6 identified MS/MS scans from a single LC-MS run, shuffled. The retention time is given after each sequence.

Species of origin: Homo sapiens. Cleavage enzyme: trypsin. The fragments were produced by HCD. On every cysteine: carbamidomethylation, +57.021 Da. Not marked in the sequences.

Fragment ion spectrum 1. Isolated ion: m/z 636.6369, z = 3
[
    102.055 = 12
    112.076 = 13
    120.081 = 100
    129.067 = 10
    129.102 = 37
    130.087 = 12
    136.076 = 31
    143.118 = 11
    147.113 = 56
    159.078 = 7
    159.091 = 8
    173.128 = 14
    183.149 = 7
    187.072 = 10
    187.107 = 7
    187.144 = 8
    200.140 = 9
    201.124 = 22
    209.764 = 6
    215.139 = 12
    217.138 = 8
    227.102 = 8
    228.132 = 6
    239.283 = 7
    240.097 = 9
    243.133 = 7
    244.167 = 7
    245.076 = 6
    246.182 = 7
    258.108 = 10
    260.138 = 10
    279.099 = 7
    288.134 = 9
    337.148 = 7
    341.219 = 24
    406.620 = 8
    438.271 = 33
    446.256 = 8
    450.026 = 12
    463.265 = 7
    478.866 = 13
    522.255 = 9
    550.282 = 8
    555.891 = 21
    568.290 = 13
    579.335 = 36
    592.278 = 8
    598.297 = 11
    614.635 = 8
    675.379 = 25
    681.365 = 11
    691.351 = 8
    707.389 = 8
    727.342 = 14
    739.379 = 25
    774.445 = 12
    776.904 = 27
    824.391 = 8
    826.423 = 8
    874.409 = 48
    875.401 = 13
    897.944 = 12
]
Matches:
1. TWLTNGFDVFECPPPK (prob. 99%)
Ion assignments:
| m/z | ion |
|---|---|
| 102.055 | imm. E |
| 120.081 | imm. F |
| 129.102 | y1-H2O |
| 130.087 | y1-NH3 |
| 147.113 | y1 |
| 159.091 | imm. W |
| 244.167 | y2 |
| 260.138 | a2 |
| 288.134 | b2 |
| 341.219 | y3 |
| 438.271 | y4 |
| 598.297 | y5 |
| 727.342 | y6 |
| 874.409 | y7 |
RT: 205.3 min

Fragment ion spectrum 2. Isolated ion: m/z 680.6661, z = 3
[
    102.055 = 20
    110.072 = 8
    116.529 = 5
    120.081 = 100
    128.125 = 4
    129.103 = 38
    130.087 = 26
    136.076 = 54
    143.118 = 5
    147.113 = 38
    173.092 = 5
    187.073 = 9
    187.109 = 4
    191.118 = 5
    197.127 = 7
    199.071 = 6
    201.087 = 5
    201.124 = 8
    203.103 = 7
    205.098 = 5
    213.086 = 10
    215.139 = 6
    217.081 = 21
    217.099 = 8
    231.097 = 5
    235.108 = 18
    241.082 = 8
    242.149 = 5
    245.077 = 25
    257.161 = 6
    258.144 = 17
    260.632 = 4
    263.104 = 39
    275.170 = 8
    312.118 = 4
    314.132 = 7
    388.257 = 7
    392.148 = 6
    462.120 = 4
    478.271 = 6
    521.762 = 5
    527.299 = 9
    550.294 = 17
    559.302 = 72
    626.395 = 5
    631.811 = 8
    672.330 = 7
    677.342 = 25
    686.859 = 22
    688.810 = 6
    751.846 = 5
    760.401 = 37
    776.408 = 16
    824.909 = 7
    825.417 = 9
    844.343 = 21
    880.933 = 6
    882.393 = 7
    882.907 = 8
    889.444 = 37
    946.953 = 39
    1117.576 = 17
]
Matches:
1. FDEEFTARQEAQAELQK (prob. 90%)
Ion assignments:
| m/z | ion |
|---|---|
| 102.055 | imm. E |
| 120.081 | imm. F |
| 129.103 | y1-H2O |
| 130.087 | y1-NH3 |
| 147.113 | y1 |
| 173.092 | internal TA |
| 201.087 | internal EA |
| 217.081 | internal DE-CO |
| 235.108 | a2 |
| 242.149 | internal LQ |
| 245.077 | internal DE |
| 257.161 | y2-H2O |
| 258.144 | y2-NH3 |
| 263.104 | b2 |
| 275.170 | y2 |
| 388.257 | y3 |
| 392.148 | b3 |
| 686.859 | y12(2+) |
| 760.401 | y13(2+) |
| 824.909 | y14(2+) |
| 825.417 | y14(2+) iso1 |
| 880.933 | y15-NH3(2+) |
| 889.444 | y15(2+) |
| 946.953 | y16(2+) |
RT: 110.1 min

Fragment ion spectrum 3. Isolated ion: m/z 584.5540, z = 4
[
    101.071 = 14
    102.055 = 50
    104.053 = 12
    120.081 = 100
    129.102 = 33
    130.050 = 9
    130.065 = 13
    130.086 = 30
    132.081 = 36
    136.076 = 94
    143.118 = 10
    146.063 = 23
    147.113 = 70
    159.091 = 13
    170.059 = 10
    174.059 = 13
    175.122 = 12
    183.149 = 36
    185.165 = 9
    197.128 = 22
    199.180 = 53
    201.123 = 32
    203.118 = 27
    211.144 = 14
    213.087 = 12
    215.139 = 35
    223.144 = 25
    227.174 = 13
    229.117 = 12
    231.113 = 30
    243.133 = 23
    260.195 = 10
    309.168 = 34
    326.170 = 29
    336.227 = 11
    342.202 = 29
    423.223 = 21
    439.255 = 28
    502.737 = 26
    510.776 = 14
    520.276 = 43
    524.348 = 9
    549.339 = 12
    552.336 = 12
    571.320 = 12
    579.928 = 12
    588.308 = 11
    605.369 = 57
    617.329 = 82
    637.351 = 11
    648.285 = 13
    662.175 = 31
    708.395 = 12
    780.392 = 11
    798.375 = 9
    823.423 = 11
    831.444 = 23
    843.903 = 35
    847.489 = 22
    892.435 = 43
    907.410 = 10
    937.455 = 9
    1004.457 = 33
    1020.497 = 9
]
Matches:
1. IIDPLPPIDHSEIDYPPFEK (prob. 99%)
Ion assignments:
| m/z | ion |
|---|---|
| 102.055 | imm. E |
| 120.081 | imm. F |
| 129.102 | y1-H2O |
| 130.086 | y1-NH3 |
| 136.076 | imm. Y |
| 147.113 | y1 |
| 183.149 | internal PL-CO |
| 199.180 | a2 |
| 201.123 | internal ID-CO |
| 211.144 | internal PL |
| 213.087 | internal DP |
| 215.139 | internal EI-CO |
| 227.174 | b2 |
| 229.117 | internal ID |
| 243.133 | internal EI |
| 309.168 | y5(2+) |
| 326.170 | internal IDP |
| 342.202 | b3 |
| 423.223 | y3 |
| 439.255 | b4 |
| 520.276 | y4 |
| 552.336 | b5 |
| 617.329 | y5 |
| 780.392 | y6 |
| 843.903 | y14(2+) |
| 892.435 | y15(2+) |
RT: 193.4 min

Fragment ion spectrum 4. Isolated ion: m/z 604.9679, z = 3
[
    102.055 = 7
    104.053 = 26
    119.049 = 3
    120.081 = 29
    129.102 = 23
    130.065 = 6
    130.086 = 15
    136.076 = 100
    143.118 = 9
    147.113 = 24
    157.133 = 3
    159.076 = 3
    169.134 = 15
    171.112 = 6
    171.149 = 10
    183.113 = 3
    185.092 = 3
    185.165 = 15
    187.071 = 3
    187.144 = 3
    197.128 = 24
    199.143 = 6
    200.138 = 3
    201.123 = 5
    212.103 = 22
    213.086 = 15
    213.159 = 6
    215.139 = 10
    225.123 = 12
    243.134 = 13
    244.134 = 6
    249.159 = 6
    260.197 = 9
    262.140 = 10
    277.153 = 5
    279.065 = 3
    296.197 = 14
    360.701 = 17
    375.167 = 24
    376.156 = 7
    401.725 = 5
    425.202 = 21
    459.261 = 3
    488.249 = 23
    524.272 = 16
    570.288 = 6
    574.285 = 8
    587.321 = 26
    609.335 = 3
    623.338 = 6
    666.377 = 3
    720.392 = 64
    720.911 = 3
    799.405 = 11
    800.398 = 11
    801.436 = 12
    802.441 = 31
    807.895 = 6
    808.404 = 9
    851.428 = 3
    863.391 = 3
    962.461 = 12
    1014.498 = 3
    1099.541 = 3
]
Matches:
1. PNYIVPDYMPVVYDK (prob. 99%)
Ion assignments:
| m/z | ion |
|---|---|
| 104.053 | imm. M |
| 129.102 | y1-H2O |
| 130.086 | y1-NH3 |
| 136.076 | imm. Y |
| 147.113 | y1 |
| 169.134 | internal VP-CO |
| 171.149 | internal VV-CO |
| 185.092 | internal PD-CO |
| 185.165 | internal IV-CO |
| 197.128 | internal VP |
| 199.143 | internal VV |
| 212.103 | b2 |
| 213.086 | internal PD |
| 213.159 | internal IV |
| 249.159 | internal YI-CO |
| 262.140 | y2 |
| 277.153 | internal YI |
| 296.197 | internal PVV |
| 360.701 | y6(2+) |
| 375.167 | b3 |
| 425.202 | y3 |
| 459.261 | internal PVVY |
| 488.249 | b4 |
| 524.272 | y4 |
| 570.288 | b5-NH3 |
| 574.285 | internal PVVYD |
| 587.321 | b5 |
| 623.338 | y5 |
| 720.392 | y6 |
| 799.405 | b7 |
| 851.428 | y7 |
| 962.461 | b8 |
| 1014.498 | y8 |
RT: 177.2 min

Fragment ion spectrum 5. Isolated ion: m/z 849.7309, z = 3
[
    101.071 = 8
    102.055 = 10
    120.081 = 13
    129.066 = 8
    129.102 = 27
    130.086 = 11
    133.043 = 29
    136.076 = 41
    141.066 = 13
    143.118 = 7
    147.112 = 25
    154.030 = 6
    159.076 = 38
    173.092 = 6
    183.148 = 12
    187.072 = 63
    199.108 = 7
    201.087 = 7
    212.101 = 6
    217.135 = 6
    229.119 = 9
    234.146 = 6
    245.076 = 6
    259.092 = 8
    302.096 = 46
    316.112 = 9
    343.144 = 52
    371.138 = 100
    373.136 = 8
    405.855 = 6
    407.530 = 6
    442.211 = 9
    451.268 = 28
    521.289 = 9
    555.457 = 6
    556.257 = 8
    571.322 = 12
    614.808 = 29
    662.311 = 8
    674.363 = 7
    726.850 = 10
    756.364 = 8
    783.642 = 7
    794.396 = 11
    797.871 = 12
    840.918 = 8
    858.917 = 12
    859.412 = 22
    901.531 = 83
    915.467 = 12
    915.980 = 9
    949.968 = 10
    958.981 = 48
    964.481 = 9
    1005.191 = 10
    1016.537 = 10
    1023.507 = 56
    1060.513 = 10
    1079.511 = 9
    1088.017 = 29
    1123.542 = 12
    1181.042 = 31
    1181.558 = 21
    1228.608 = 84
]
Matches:
1. GEDAEESLEEEEALDPLGIMRSK (prob. 99%)
Ion assignments:
| m/z | ion |
|---|---|
| 102.055 | imm. E |
| 129.102 | y1-H2O |
| 130.086 | y1-NH3 |
| 147.112 | y1 |
| 159.076 | a2 |
| 173.092 | internal AE-CO |
| 187.072 | b2 |
| 201.087 | internal AE |
| 229.119 | internal LD |
| 234.146 | y2 |
| 245.076 | internal ED |
| 259.092 | internal EE |
| 302.096 | b3 |
| 316.112 | internal EDA |
| 373.136 | b4 |
| 451.268 | y8(2+) |
| 521.289 | y4 |
| 674.363 | y6-NH3 |
| 794.396 | y14(2+) |
| 858.917 | y15(2+) |
| 859.412 | y15(2+) iso1 |
| 901.531 | y8 |
| 915.467 | y16(2+) |
| 949.968 | y17-H2O(2+) |
| 958.981 | y17(2+) |
| 1016.537 | y9 |
| 1023.507 | y18(2+) |
| 1079.511 | y19-NH3(2+) |
| 1088.017 | y19(2+) |
| 1123.542 | y20(2+) |
| 1181.042 | y21(2+) |
RT: 191.8 min

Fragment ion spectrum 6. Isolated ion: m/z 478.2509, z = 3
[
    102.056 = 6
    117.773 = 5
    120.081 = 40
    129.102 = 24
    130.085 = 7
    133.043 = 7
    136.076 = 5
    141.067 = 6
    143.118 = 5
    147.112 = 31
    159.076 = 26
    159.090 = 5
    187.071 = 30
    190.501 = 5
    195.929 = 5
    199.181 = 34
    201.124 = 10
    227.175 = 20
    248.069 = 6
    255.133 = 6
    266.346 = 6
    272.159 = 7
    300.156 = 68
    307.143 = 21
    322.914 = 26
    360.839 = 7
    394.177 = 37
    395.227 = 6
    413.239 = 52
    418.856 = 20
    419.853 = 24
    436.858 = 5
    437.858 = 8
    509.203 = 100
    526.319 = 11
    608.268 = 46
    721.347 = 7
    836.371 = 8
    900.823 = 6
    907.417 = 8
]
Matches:
1. DAILLADLVDSCK (prob. 99%)
Ion assignments:
| m/z | ion |
|---|---|
| 129.102 | y1-H2O |
| 130.085 | y1-NH3 |
| 133.043 | imm. C(cam) |
| 147.112 | y1 |
| 159.076 | a2 |
| 187.071 | b2 |
| 199.181 | internal IL-CO |
| 227.175 | internal IL |
| 248.069 | internal SC |
| 272.159 | a3 |
| 300.156 | b3 |
| 307.143 | y2 |
| 394.177 | y3 |
| 395.227 | b4-H2O |
| 413.239 | b4 |
| 509.203 | y4 |
| 526.319 | b5 |
| 608.268 | y5 |
| 721.347 | y6 |
| 836.371 | y7 |
| 907.417 | y8 |
RT: 193.8 min